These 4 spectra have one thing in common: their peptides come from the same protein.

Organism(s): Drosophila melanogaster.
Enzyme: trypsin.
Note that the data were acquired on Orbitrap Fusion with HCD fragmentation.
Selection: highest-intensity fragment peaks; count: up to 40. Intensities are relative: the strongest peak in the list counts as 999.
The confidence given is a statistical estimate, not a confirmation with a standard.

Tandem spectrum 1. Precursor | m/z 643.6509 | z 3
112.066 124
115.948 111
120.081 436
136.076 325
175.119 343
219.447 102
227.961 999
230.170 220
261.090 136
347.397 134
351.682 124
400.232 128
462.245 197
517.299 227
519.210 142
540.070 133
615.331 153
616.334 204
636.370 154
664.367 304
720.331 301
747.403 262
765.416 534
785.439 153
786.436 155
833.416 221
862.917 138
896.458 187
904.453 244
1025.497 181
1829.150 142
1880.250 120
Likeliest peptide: (+229.16)-TWFTMEALEETWR (near certain, 99%)
Peaks accounted for:
175.119: y1 +R
462.245: y3 +TW
720.331: y5 +EE
833.416: y6 +L
904.453: y7 +A
517.299: b2 +(+229.16)-TW
664.367: b3 +F
765.416: b4 +T
896.458: b5 +M
1025.497: b6 +E
747.403: b4-H2O
636.370: a3
261.090: ME internal
120.081: F immonium
230.170: whole tag

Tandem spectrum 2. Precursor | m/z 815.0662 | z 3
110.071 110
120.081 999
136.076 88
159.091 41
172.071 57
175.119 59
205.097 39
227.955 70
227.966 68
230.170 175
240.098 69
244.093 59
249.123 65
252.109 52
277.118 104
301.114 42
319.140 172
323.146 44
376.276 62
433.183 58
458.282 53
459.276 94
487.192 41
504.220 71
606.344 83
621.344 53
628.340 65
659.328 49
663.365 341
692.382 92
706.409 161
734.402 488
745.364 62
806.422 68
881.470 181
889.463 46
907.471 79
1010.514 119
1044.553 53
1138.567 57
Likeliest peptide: (+229.16)-AGTFGAFEQFGNELLQANHY (near certain, 99%)
Peaks accounted for:
319.140: y2 +HY
433.183: y3 +N
504.220: y4 +A
745.364: y6 +LQ
459.276: b3 +(+229.16)-AGT
606.344: b4 +F
663.365: b5 +G
734.402: b6 +A
881.470: b7 +F
1010.514: b8 +E
1138.567: b9 +Q
487.192: y4-NH3
706.409: a6
172.071: GN internal
205.097: FG internal
244.093: NE internal
249.123: TF internal
252.109: NH internal
277.118: FE internal
301.114: GNE internal
323.146: ANH internal
110.071: H immonium
120.081: F immonium
136.076: Y immonium
230.170: whole tag

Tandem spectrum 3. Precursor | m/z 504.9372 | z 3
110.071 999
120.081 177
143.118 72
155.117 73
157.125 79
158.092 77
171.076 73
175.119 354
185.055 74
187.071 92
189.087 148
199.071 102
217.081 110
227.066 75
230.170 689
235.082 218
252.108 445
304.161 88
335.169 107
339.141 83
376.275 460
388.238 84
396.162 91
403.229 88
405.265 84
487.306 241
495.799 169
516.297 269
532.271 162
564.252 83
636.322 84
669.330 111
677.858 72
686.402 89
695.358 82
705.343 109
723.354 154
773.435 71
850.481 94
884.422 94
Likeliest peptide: (+229.16)-ASQLGSAHEVQ(+0.98)R (near certain, 99%)
Peaks accounted for:
175.119: y1 +R
304.161: y2 +Q(+0.98)
403.229: y3 +V
532.271: y4 +E
669.330: y5 +H
335.169: y5++
884.422: y8 +GSA
388.238: b2 +(+229.16)-AS
516.297: b3 +Q
686.402: b5 +LG
773.435: b6 +S
158.092: y1-NH3
110.071: H immonium
230.170: whole tag

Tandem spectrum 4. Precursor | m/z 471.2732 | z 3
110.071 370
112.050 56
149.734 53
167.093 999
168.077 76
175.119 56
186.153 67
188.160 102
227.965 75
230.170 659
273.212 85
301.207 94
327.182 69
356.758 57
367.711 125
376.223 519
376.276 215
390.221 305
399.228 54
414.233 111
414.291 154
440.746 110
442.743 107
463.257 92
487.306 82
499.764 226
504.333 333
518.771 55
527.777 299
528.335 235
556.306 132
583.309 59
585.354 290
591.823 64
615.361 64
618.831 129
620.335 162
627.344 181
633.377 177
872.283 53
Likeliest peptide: (+229.16)-AINGH(+57.02)EQK(+229.16) (very likely, 90%)
Peaks accounted for:
376.276: y1 +K(+229.16)
504.333: y2 +Q
633.377: y3 +E
414.233: y4++ +H(+57.02)
442.743: y5++ +G
499.764: y6++ +N
556.306: y7++ +I
301.207: b1 +(+229.16)-A
414.291: b2 +I
528.335: b3 +N
585.354: b4 +G
390.221: b5++ +H(+57.02)
518.771: b7++ +EQ
487.306: y2-NH3
615.361: y3-H2O
273.212: a1
110.071: H immonium
230.170: whole tag

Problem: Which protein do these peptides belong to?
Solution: Spectrin alpha chain (alpha-Spec, P13395).